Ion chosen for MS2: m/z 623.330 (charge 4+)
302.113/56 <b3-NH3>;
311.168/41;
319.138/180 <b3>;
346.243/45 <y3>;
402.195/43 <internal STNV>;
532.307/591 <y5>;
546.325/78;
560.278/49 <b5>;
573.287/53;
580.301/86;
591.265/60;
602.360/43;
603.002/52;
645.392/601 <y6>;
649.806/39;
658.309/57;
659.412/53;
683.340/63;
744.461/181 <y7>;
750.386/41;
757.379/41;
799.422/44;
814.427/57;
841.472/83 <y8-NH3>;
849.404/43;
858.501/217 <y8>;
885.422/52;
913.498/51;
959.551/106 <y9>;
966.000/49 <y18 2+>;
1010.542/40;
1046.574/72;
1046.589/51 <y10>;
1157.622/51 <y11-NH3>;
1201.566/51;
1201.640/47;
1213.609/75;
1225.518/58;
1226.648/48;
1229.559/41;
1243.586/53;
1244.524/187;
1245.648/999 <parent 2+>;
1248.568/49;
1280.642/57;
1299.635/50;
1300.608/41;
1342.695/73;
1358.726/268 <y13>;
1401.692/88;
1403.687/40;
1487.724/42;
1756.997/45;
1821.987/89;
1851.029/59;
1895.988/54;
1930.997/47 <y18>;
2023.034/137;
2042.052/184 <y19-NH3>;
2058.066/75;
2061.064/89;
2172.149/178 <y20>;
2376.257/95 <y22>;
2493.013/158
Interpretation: NGFIQSLKDD[+14.0157]PSQSTNVLGEAKK
Certainty: unlikely, 30%
Other contenders: NGFIQSLKD[+14.0157]DPSQSTNVLGEAKK (unlikely, 30%); NGFIQSLK[+14.0157]DDPSQSTNVLGEAKK (unlikely, 20%)
The peaks do not settle the modification site.
Protein's organism: Staphylococcus aureus; Precursor neutral mass: 2489.291 Da

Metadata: The sample is from Homo sapiens. Sample conditions: strain: Caco-2; material: cells. The protease here was trypsin. Instrument: Q Exactive. Charge deconvolution was applied to those fragments whose charge was readable.